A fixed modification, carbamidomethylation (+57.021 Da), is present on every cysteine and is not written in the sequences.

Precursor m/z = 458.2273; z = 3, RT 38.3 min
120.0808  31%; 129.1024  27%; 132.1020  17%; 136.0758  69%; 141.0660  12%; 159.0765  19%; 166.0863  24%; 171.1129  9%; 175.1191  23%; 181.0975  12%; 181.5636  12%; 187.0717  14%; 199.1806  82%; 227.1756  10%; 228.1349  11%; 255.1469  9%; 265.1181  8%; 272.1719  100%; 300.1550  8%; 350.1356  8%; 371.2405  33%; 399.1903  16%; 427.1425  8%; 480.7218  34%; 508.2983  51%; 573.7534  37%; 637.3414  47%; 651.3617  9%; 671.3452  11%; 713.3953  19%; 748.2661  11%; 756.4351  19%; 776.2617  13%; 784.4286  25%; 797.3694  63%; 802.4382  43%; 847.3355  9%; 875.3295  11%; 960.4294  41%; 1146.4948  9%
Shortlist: {"LIGEYCEHVPR": 0.99}
Elemental formula: C60H93N17O18S
Theoretical neutral mass: 1371.6605 Da
Precursor mass error: -0.3 ppm
Bond coverage: 8 of 10
Protein's organism: Homo sapiens
Observed mass: 1371.660 Da
Termini: one end was not made by the enzyme
Stretches of unproven order: G3-E4
Peak identities:
y1	175.1191
y2	272.1719
y3	371.2405
y4	508.2983
y5	637.3414
y6	797.3694
y6²⁺	399.1903
y7	960.4294
y7²⁺	480.7218
y9	1146.4948
y9²⁺	573.7534
b2	227.1756
y2-NH3	255.1469
a2	199.1806
int(GE-CO)	159.0765
int(IG)	171.1129
int(GE)	187.0717
int(IGE)	300.1550
int(GEY)	350.1356
int(CEH)	427.1425
imm Y	136.0758

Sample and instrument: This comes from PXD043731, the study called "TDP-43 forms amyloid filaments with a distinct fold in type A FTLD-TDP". The sample under study is from Homo sapiens. The proteins were cleaved with chymotrypsin. Measured on Orbitrap Eclipse (HCD).